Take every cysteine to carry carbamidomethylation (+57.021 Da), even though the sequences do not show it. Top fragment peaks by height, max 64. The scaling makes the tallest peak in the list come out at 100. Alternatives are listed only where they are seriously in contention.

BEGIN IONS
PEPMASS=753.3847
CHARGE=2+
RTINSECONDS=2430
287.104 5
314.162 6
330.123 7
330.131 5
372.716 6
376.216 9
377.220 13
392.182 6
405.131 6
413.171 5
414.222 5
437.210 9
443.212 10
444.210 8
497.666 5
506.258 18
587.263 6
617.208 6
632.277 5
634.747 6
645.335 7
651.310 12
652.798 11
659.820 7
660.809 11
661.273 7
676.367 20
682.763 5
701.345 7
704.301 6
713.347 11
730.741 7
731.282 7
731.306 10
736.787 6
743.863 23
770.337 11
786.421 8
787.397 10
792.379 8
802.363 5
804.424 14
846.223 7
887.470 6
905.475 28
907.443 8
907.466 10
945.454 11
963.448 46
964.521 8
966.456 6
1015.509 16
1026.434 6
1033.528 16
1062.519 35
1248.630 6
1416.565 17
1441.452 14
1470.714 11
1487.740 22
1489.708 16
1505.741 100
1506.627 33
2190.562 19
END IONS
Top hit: GLSSQQTQGLEMVK
Reliability: confident
Modifications: none
Calculated mass: 1504.7555 Da
Error: -0.5 ppm
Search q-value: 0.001
Protein match: X-ray repair cross-complementing protein 5 (xrcc5, A0A8C1MAU3)
Protein positions: 224-237
Residues whose order the peaks leave open: G1-S3, S4-Q5, G9-L10, M12-K14
Fragment ions:
y3+: 377.220
y4+: 506.258
y6+: 676.367
y7+: 804.424
y8+: 905.475
y9+: 1033.528
y11+: 1248.630
y7-H2O+: 786.421
y7-NH3+: 787.397
y8-H2O+: 887.470
y9-H2O+: 1015.509
y12-NH3++: 659.820
Apparently also in the isolation window: LAEEVGNETWGATK [z=2] - y4+ 376.216, b4+ 443.212, b7+ 713.347, y9+ 963.448, y10+ 1062.519

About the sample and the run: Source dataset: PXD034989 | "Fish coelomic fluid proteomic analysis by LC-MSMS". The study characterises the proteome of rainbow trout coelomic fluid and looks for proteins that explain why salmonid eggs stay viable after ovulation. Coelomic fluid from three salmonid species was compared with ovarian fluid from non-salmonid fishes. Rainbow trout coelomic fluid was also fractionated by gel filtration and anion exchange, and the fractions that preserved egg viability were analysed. Protease: trypsin. MS instrument: timsTOF Pro.